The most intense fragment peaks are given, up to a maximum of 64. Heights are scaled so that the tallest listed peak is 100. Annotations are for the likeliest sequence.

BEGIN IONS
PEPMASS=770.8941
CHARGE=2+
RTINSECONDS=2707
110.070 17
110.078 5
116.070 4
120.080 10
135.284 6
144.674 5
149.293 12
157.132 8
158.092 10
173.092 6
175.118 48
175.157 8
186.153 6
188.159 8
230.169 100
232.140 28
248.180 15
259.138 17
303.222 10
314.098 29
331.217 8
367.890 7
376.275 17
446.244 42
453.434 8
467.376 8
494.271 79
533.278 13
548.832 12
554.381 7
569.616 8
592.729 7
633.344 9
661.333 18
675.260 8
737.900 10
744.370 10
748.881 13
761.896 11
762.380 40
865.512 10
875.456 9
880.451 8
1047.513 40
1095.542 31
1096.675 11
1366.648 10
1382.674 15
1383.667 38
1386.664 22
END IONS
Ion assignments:
175.118 → y1
494.271 → y4
880.451 → y8
1095.542 → y10
331.217 → b1
446.244 → b2
533.278 → b3
661.333 → b4
762.380 → b5
875.456 → b6
1047.513 → b8
158.092 → y1-NH3
259.138 → y2-NH3
744.370 → b5-H2O
303.222 → a1
173.092 → internal-AT
120.080 → immonium F
230.169 → intact tag
Assignment: [+229.1629]-TDSQTIGDFATR (0.99)
Modifications: a TMT 6/10/11-plex tag on the N-terminus; Precursor mass error: +0.3 ppm; Bonds covered: 8 of 11; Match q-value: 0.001; Residues whose order the peaks leave open: G7-D8, F9-T11

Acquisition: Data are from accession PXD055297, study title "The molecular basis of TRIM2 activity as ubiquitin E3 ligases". Organisms in this study: Homo sapiens and Mus musculus. Sample conditions: method: TMT isobaric labelling, high pH reversed-phase fractionation, nanoLC-MS/MS DDA; fraction: fraction 7. Enzyme: trypsin. The method of fragmentation was HCD.